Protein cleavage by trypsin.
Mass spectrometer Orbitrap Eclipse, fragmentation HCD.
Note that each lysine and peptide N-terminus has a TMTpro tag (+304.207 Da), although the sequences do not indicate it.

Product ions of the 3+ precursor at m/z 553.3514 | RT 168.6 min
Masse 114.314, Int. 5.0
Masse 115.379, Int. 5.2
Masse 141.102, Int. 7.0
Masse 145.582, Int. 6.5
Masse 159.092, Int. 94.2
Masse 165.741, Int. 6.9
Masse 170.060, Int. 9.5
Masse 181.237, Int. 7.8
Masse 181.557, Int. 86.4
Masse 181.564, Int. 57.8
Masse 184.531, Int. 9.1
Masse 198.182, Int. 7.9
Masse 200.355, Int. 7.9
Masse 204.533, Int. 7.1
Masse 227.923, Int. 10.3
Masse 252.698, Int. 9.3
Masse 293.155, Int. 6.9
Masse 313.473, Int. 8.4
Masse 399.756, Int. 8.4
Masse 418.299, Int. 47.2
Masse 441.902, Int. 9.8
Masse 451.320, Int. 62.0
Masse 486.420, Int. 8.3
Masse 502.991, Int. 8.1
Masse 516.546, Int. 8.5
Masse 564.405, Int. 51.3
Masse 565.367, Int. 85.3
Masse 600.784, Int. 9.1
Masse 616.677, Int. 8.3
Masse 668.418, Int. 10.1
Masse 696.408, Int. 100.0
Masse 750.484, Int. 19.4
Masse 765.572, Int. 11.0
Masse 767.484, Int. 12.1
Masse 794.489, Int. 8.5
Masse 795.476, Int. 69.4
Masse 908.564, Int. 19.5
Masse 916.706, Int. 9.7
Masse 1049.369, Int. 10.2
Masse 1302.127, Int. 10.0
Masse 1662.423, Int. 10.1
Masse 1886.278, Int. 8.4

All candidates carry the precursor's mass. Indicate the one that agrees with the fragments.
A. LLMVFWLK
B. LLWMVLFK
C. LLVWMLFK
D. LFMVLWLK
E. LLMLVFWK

Answer: D

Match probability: 99%
Identified fragments:
- y1, 451.320
- y2, 564.405
- y3, 750.484
- b1, 418.299
- b2, 565.367
- b3, 696.408
- b4, 795.476
- b5, 908.564
- a3, 668.418
- a4, 767.484
- imm(W), 159.092